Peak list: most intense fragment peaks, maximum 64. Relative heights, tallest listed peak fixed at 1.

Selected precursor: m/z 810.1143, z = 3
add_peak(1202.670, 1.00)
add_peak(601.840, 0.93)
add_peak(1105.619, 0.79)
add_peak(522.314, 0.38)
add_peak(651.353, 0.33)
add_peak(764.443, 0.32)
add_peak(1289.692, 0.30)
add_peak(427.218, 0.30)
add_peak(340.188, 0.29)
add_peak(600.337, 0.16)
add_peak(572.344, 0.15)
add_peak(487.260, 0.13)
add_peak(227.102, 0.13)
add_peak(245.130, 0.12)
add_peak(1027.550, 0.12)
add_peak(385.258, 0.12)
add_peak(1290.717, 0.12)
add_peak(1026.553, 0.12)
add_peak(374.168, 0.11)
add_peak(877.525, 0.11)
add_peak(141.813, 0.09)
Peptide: FPELLPLSELSPPMLIEHPLR
Assignment confidence: 99%
Modified residues: none
Elemental formula: C114H182N26O30S
Error: -1.0 ppm
Cleavages seen: 13 of 20
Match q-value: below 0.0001
From protein: E3 ubiquitin-protein ligase UBR2 (UBR2, Q8IWV8)
Organism: Homo sapiens
Precursor neutral mass: 2427.321 Da
Order not fixed by the main ion series: F1-P2, P6-E9, P13-M14, P19-R21
Assignments: y10 (1202.670) | y10(2+) (601.840) | y9 (1105.619) | y4 (522.314) | y5 (651.353) | y6 (764.443) | y11 (1289.692) | PLSE internal (427.218) | PEL internal (340.188) | b5 (600.337) | a5 (572.344) | b4 (487.260) | PE internal (227.102) | b2 (245.130) | b9 13C (1027.550) | y3 (385.258) | b9 (1026.553) | b3 (374.168) | y7 (877.525)

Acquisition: Source organism: Homo sapiens. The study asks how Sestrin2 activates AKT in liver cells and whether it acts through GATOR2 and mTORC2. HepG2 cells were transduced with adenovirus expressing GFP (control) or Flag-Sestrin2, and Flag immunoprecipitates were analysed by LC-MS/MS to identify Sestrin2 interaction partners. Recorded for this sample: strain: HepG2; material: cell lysate; extract: anti-Flag pull-down; time: 24 h after adenovirus. The proteins underwent trypsin digestion. Acquisition: HCD on Orbitrap Fusion.